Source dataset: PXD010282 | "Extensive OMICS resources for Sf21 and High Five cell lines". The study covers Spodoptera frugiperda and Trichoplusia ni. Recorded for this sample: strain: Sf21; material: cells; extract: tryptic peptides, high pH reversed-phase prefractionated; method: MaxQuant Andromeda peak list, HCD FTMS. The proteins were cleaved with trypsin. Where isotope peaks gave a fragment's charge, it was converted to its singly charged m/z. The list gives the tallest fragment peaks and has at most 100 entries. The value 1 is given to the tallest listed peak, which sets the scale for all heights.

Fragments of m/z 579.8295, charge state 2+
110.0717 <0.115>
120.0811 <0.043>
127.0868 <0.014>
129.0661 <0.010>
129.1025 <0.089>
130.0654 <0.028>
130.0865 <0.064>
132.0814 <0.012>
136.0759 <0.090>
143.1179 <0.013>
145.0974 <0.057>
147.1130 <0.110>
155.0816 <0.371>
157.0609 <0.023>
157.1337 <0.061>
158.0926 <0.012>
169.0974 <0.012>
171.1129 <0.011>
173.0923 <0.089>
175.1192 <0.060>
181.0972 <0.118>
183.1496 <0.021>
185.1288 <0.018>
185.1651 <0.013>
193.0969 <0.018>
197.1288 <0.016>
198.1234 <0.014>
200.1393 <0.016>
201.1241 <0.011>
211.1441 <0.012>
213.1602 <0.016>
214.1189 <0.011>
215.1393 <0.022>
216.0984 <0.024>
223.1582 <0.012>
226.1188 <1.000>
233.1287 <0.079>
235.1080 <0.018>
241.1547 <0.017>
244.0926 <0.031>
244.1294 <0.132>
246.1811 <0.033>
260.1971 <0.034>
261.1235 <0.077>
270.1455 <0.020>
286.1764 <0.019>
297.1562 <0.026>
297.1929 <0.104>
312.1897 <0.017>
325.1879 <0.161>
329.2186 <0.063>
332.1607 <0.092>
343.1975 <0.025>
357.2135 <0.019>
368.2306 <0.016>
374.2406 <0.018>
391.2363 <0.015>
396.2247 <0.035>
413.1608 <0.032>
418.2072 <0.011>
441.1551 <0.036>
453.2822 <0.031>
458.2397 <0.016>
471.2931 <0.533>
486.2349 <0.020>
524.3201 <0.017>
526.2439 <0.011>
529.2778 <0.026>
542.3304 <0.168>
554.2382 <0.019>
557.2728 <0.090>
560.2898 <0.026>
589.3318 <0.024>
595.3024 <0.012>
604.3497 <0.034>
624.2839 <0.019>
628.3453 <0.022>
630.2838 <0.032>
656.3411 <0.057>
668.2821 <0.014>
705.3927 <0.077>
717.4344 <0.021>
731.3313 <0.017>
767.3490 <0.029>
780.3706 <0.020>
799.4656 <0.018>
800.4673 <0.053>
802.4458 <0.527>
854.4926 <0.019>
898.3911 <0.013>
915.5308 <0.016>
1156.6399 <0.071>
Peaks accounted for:
b3-H2O: 226.1188
y5: 471.2931
y8: 802.4458
b2-H2O: 155.0816
y6: 542.3304
PGAV internal: 325.1879
b3: 244.1294
y1: 147.1130
PYA internal: 332.1607
immonium Y: 136.0759
PYAPGA internal: 557.2728
y1-H2O: 129.1025
b2: 173.0923
PY-CO internal: 233.1287
PY internal: 261.1235
y7: 705.3927
y1-NH3: 130.0865
a4: 329.2186
AL-CO internal: 157.1337
a2: 145.0974
y2: 246.1811
APGA internal: 297.1562
LP-CO internal: 183.1496
PYAPG internal: 486.2349
TAL internal: 286.1764
b4: 357.2135
y4: 374.2406
YA internal: 235.1080
AL internal: 185.1288
y9: 915.5308
AV-CO internal: 143.1179
LP internal: 211.1441
AP internal: 169.0974
AV internal: 171.1129
GA internal: 129.0661
Top candidate: ATALPYAPGAVK (0.99)
Formula: C54H87N13O15
Calculated mass: 1157.6445 Da
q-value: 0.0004
Measured neutral mass: 1157.644 Da
Stretches of unproven order: A1-T2, G9-A10